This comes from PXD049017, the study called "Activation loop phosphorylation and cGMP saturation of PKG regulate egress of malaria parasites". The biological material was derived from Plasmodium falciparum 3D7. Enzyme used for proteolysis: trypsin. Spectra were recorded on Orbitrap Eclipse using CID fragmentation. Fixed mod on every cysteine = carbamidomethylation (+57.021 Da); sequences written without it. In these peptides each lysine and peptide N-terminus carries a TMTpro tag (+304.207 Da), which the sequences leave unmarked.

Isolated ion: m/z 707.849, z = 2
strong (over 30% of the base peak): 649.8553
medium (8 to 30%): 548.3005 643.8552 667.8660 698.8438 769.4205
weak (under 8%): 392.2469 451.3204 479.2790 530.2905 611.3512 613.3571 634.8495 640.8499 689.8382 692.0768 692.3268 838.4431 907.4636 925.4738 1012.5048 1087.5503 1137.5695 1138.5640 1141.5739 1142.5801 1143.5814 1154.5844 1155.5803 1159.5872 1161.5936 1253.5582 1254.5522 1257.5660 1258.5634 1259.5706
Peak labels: 392.2469 = b1; 451.3204 = y1; 479.2790 = b2; 548.3005 = b3-H3PO4; 611.3512 = y2; 698.8438 = p-H2O 2+; 769.4205 = y4; 838.4431 = y5-H3PO4; 925.4738 = y6-H3PO4
Proposed sequence: SSS[Phospho]GTCK (98%)
PTMs: phosphorylation on S3 | Elemental formula: C42[13C]14H98N11[15N]4O22PS | Calculated monoisotopic mass: 1413.6820 Da | Matched intensity: 26% | Backbone bonds with an ion: 5 of 6 | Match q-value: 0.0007 | Source protein: Regulator of chromosome condensation, putative (PF3D7_0418600, Q8I1Q1) | Taxon: Plasmodium falciparum